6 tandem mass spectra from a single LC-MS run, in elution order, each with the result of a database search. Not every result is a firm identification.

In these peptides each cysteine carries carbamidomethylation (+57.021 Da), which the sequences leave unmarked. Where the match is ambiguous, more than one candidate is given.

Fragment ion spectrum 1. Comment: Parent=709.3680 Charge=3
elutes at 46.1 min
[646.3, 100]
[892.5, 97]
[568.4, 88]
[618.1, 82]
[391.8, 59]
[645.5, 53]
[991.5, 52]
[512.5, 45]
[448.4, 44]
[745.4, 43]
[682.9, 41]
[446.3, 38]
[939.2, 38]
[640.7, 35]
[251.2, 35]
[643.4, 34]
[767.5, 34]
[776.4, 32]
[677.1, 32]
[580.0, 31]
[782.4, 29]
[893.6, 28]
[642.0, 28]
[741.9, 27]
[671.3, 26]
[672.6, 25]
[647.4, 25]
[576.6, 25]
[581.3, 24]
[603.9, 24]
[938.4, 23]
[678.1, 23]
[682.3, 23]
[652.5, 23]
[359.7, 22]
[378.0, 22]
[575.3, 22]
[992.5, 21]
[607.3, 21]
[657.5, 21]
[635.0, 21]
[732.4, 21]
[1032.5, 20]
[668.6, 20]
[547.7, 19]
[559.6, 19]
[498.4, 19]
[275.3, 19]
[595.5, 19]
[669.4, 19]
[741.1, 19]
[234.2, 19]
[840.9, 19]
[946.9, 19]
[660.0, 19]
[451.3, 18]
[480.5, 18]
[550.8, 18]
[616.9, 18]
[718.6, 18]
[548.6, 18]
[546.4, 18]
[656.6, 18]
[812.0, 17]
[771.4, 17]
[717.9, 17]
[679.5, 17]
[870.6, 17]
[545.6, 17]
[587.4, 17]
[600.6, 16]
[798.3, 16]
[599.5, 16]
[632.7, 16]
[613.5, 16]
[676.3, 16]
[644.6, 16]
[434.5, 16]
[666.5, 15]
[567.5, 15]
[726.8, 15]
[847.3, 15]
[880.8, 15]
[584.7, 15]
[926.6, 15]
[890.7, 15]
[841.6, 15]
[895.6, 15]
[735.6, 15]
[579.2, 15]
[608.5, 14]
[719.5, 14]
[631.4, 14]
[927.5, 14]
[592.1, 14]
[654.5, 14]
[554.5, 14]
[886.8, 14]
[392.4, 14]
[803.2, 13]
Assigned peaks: y2 +SK at 234.2, y4 +PD at 446.3, y5 +E at 575.3, y6 +A at 646.3, y7 +V at 745.4, y8 +F at 892.5, y9 +V at 991.5, b2 +LH at 251.2, b10++ at 568.4, b11++ +V at 618.1, b13++ +FV at 741.1, b14++ +A at 776.4, b14-H2O++ at 767.5, y6 M+1 at 647.4, y8 M+1 at 893.6, y9 M+1 at 992.5
Hits:
- LHNQKTGQEVVFVAEPDSK [99%]
Calculated monoisotopic mass: 2125.0804 Da; Share of listed intensity explained: 29%; Cleavages seen: 8 of 18

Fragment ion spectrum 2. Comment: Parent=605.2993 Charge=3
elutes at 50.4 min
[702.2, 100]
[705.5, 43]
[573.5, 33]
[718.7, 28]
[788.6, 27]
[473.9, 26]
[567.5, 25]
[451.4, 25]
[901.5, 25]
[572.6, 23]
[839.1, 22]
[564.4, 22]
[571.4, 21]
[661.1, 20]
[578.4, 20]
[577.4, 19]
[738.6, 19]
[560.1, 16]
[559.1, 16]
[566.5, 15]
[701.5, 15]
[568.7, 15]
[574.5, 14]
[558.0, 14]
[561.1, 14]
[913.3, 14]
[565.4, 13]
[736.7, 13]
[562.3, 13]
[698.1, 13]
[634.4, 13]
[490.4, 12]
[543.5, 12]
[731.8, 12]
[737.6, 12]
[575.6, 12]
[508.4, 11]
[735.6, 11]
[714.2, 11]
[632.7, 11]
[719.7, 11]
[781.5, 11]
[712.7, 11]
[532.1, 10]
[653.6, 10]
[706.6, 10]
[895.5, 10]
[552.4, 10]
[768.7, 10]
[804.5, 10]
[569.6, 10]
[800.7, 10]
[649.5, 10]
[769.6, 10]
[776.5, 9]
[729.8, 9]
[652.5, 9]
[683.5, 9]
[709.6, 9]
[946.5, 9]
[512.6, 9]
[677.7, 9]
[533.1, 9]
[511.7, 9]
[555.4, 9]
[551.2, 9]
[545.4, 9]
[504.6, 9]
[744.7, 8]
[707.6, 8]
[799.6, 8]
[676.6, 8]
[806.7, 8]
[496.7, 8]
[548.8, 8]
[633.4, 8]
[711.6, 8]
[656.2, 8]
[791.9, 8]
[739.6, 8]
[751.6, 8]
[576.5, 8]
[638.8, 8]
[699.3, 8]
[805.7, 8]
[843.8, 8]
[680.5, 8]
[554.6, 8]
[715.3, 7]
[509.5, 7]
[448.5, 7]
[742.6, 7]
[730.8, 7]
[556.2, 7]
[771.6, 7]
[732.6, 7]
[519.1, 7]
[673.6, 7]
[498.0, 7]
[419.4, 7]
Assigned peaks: y6 at 705.5, y7 +V at 804.5, y8 +P at 901.5, y8++ at 451.4, y9++ +N at 508.4, y11++ +NF at 638.8, y13++ +AD at 731.8, y14++ +L at 788.6, y15++ +T at 839.1, b8 at 913.3, b10++ +PV at 555.4, y6 M+1 at 706.6
Hits:
- HTLADNFNPVSEERGK [99%]
Calculated monoisotopic mass: 1812.8755 Da; Share of listed intensity explained: 16%; Cleavages seen: 8 of 15

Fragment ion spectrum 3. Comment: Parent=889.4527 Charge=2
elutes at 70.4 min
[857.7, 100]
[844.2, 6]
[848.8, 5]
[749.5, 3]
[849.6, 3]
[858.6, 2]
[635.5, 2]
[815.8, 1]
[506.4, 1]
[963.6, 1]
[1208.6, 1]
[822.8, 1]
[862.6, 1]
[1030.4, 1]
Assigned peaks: y4 at 506.4, y5 +E at 635.5
Hits:
- M(+15.99)AVRNNLAGAEELFAR [60%]

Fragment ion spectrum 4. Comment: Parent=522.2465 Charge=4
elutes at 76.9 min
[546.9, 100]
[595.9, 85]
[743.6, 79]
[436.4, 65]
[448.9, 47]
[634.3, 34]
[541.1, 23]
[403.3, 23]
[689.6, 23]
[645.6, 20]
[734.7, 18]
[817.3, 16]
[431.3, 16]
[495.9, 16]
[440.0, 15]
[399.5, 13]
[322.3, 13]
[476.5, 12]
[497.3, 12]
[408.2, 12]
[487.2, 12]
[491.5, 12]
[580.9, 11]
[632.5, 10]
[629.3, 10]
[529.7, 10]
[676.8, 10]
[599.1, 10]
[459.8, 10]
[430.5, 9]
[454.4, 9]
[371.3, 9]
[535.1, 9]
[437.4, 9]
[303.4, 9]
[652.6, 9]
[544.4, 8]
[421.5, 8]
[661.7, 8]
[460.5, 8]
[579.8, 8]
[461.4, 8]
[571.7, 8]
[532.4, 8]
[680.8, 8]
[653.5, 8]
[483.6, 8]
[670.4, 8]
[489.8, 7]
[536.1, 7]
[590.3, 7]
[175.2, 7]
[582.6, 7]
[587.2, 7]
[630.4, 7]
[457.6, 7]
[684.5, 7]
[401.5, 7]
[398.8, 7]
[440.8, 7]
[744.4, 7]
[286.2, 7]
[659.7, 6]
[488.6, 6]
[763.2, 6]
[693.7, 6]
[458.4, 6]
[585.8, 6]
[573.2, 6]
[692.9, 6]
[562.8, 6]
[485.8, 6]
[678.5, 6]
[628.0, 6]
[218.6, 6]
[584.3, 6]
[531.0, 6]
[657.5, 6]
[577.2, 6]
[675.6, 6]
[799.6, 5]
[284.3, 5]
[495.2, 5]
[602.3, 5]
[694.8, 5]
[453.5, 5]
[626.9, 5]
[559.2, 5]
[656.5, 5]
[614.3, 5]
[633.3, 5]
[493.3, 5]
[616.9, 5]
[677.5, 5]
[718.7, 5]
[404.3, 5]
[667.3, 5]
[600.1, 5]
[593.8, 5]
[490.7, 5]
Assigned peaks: y1 +R at 175.2, y2 +F at 322.3, y3 +N at 436.4, y5 +TF at 684.5, y7++ +PD at 448.9, y11++ at 689.6, y13+++ +IF at 546.9, y15+++ +DF at 634.3, b5-H2O at 544.4, b13-H2O++ at 743.6, b4-H2O or y10+++ at 431.3, b10++ or y14+++ at 595.9, y3 M+1 at 437.4
Hits:
- EGDFIFSKEHPDTFNFR [99%]
Calculated monoisotopic mass: 2084.9592 Da; Share of listed intensity explained: 41%; Cleavages seen: 8 of 16

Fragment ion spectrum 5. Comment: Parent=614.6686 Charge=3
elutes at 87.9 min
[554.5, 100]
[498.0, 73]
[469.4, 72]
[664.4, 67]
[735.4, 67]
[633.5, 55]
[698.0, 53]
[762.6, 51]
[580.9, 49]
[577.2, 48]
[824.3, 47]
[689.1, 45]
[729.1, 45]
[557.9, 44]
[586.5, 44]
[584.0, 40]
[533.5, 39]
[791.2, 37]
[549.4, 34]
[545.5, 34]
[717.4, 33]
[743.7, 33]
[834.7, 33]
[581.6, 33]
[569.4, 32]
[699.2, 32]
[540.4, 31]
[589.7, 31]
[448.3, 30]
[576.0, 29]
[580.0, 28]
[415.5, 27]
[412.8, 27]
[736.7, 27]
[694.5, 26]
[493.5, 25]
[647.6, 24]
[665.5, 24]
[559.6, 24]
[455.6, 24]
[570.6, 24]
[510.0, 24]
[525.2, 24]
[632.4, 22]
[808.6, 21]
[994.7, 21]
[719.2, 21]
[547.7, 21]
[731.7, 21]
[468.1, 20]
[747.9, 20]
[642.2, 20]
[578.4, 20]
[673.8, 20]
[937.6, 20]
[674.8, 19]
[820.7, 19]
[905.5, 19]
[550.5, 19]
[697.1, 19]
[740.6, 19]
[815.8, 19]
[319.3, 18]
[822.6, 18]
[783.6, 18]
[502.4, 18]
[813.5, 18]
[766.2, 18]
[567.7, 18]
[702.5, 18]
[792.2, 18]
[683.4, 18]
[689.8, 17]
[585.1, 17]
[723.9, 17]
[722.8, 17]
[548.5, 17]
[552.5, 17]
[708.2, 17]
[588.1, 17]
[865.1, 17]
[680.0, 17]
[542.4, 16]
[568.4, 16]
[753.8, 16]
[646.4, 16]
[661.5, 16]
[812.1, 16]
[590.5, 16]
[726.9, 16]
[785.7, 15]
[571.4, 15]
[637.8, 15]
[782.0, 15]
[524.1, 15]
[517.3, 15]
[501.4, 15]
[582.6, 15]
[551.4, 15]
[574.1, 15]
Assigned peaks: y3 +GSR at 319.3, y4 +E at 448.3, y5 +E at 577.2, y6 +S at 664.4, y7 +A at 735.4, y9 +GL at 905.5, y10++ +I at 510.0, b5 at 525.2, b7 +LW at 824.3, b8 +I at 937.6, b8++ at 469.4, b9 +G at 994.7, b9++ at 498.0, b10++ +L at 554.5, b12++ +AS at 633.5, b13++ +E at 698.0, b14++ +E at 762.6, b15++ +G at 791.2, b16++ +S at 834.7, y5 M+1 at 578.4, y6 M+1 at 665.5
Hits:
- GLRTPLWIGLASEEGSR [99%]
Calculated monoisotopic mass: 1840.9795 Da; Share of listed intensity explained: 33%; Cleavages seen: 11 of 16

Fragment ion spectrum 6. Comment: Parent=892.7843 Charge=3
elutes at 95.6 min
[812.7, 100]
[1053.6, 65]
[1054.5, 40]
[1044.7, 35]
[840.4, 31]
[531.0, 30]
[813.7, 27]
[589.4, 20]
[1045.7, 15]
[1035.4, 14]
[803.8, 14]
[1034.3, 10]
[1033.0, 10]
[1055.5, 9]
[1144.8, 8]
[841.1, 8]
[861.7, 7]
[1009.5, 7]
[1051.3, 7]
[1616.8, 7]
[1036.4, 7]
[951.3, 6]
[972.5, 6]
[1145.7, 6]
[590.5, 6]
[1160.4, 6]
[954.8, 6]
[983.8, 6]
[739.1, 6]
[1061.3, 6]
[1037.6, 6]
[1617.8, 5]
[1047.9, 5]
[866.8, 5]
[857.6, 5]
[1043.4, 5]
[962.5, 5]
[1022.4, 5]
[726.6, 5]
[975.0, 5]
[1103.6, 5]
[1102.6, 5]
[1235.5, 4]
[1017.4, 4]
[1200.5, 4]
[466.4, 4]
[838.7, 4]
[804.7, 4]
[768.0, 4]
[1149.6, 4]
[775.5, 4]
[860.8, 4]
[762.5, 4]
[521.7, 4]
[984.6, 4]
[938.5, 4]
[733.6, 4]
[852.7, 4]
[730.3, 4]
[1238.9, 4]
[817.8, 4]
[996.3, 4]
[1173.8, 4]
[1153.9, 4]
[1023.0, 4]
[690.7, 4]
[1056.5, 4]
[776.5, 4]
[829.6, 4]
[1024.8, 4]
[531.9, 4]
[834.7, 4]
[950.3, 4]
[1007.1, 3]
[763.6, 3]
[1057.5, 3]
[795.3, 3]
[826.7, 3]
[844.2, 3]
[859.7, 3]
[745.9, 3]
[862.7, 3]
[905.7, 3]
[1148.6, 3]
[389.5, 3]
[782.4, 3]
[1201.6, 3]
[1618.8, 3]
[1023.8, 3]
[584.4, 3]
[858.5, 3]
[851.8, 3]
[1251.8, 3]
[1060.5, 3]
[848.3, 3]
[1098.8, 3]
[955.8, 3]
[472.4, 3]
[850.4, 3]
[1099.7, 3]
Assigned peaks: y5 at 589.4, y7 +AD at 775.5, y9 +ER at 1060.5, y9++ at 531.0, y19++ at 1034.3, b9 at 938.5, b10 +D at 1053.6, b15 at 1616.8, b19++ at 1044.7, b21++ +AE at 1144.8, y14-H2O++ or y14-NH3++ at 803.8, y14++ or y22+++ at 812.7, b10-H2O or b19-H2O++ at 1035.4, y5 M+1 at 590.5, b10 M+1 at 1054.5, b15 M+1 at 1617.8
Hits:
- (+42.01)-AQVLRGTVADFPGFDERADAETLR [99%]
Calculated monoisotopic mass: 2675.3303 Da; Share of listed intensity explained: 46%; Cleavages seen: 7 of 23

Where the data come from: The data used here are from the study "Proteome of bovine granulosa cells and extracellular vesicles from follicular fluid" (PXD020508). The biological material was derived from Bos taurus. Recorded for this sample: material: follicular fluid extracellular vesicles; setting: small antral follicles 3-6 mm; extract: SDS-PAGE 10 bands, in-gel trypsin digest. Digestion was done with trypsin. Mass spectrometer: LTQ Orbitrap Velos. Low-resolution MS/MS; allow 0.5 m/z on fragment masses.